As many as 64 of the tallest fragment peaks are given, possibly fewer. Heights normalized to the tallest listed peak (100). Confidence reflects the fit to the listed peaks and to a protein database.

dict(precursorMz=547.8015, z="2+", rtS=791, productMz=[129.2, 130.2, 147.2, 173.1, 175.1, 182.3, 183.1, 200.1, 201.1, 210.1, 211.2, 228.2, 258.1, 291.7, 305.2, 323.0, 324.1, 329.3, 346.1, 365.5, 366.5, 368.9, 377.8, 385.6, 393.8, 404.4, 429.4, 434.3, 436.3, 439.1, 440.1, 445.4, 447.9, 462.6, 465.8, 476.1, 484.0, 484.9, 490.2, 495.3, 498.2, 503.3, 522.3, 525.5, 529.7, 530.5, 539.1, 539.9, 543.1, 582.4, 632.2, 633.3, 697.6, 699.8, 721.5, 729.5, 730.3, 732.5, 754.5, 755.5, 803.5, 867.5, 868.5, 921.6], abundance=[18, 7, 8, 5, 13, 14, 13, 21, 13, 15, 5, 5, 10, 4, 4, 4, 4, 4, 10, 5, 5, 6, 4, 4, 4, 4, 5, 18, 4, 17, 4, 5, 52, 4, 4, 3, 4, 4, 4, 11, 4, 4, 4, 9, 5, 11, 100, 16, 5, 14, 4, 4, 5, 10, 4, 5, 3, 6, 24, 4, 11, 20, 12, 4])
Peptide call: QVLGDHVAQK, probability 99%
Modified residues: none
Calculated monoisotopic mass: 1093.5880 Da
Intensity explained: 50%
Bonds covered: 7 of 9
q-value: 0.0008
Species: Methylorubrum extorquens
Order not shown by the fragments: V7-Q9
Ions assigned: 147.2 y1, 445.4 y4, 582.4 y5, 291.7 y5^2+, 697.6 y6, 754.5 y7, 377.8 y7^2+, 867.5 y8, 434.3 y8^2+, 484.0 y9^2+, 228.2 b2, 129.2 y1-H2O, 329.3 y3-NH3, 210.1 b2-H2O, 495.3 b5-H2O, 633.3 b6-NH3, 803.5 b8-NH3, 200.1 a2, 721.5 a7, 539.1 precursor-H2O^2+, 755.5 y7 M+1, 868.5 y8 M+1

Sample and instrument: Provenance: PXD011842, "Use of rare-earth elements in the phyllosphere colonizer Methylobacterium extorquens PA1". The sample material stems from Methylorubrum extorquens PA1. Sample details: strain: PA1; material: bacterial cells. The digestion used trypsin. Instrument: Orbitrap Fusion, HCD. Expect fragment mass errors of up to 0.5 m/z.